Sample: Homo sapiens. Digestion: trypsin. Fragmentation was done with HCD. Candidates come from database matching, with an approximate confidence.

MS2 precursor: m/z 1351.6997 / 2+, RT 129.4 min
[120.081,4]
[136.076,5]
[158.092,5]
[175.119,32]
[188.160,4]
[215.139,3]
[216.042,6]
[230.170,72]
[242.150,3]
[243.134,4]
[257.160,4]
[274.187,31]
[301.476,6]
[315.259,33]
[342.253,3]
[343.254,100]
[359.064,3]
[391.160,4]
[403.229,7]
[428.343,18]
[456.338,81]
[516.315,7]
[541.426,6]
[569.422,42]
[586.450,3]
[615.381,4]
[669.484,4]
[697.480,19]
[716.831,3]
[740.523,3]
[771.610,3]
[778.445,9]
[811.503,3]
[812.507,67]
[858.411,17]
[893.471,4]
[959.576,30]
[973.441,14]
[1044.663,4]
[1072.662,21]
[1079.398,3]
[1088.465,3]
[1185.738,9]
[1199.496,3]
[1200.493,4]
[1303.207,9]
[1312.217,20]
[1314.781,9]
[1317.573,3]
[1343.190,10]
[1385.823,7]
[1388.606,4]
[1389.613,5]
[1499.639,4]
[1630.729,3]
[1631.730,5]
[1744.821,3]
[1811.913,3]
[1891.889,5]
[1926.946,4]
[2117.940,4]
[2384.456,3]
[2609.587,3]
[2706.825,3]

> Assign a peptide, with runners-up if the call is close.
[+229.1629]-LIIQDFILEATQDDY[+79.9663]VLEVR
Posterior probability: 0.99

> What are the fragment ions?
imm F	120.081
imm Y	136.076
y1-NH3	158.092
y1	175.119
LE-CO internal	215.139
imm Y(ph)	216.042
cleaved tag	230.170
IQ internal	242.150
LE internal	243.134
y2-NH3	257.160
y2	274.187
a1	315.259
b1	343.254
DY[+79.9663] internal	359.064
QDF internal	391.160
y3	403.229
a2	428.343
b2	456.338
y4	516.315
a3	541.426
b3	569.422
y5	615.381
a4	669.484
b4	697.480
b5	812.507
y6	858.411
b6	959.576
y7	973.441
a7	1044.663
b7	1072.662
y8	1088.465
b8	1185.738
y9-NH3	1199.496
y9-NH3 iso1	1200.493
b9	1314.781
y10	1317.573
precursor-NH3²⁺	1343.190
b10	1385.823
y11	1388.606
y11 iso1	1389.613
y12-H2O	1499.639
y13	1630.729
y13 iso1	1631.730

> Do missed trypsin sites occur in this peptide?
No site was missed.

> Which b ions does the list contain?
b1, b2, b3, b4, b5, b6, b7, b8, b9 and b10.